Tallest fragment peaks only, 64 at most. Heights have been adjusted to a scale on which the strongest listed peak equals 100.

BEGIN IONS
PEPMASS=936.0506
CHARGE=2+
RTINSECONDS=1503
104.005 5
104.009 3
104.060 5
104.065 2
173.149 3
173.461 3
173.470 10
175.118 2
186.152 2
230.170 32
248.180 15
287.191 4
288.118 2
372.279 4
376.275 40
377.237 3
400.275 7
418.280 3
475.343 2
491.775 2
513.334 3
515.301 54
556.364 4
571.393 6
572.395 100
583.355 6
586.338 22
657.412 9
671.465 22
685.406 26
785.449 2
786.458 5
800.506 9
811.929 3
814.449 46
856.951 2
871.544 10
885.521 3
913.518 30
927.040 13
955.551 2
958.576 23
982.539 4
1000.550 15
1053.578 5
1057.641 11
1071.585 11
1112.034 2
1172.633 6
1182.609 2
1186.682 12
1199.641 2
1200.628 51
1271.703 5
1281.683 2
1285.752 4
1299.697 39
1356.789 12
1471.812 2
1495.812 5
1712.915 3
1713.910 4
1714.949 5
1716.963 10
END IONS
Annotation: y1 +K[TMT6plex] at 376.275; y2 +V at 475.343; y3 +P at 572.395; y4 +V at 671.465; y5 +E at 800.506; y6 +A at 871.544; y7 +S at 958.576; y8 +V at 1057.641; y9 +E at 1186.682; y10 +V at 1285.752; y11 +A at 1356.789; y12 +D at 1471.812; b1 +[TMT6plex]-G at 287.191; b2 +L at 400.275; b3 +D at 515.301; b4 +A at 586.338; b5 +V at 685.406; b6 +E at 814.449; b7 +V at 913.518; b8 +S at 1000.550; b9 +A at 1071.585; b10 +E at 1200.628; b11 +V at 1299.697; b13 +PV at 1495.812; b8-H2O at 982.539; b9-H2O at 1053.578; b10-H2O at 1182.609; b11-H2O at 1281.683; a2 at 372.279; a5 at 657.412; a6 at 786.458; a7 at 885.521; a10 at 1172.633; a11 at 1271.703; p-H2O++ at 927.040; internal SAE at 288.118; intact tag at 230.170
First choice: [TMT6plex]-GLDAVEVSAEVPVK[TMT6plex] (confidence 99%)
Share of listed intensity explained: 85%
Bond coverage: 13 of 13
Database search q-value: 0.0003
Protein's organism: Chaetomium thermophilum
Measured neutral mass: 1870.087 Da
Residues the ladder does not order: none

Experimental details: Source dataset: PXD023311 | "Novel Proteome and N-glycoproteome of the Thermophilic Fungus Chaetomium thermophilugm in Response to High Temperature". Derived from Thermochaetoides thermophila. Cleavage enzyme: trypsin. The measurements used Q Exactive Plus as the mass spectrometer and HCD for fragmentation.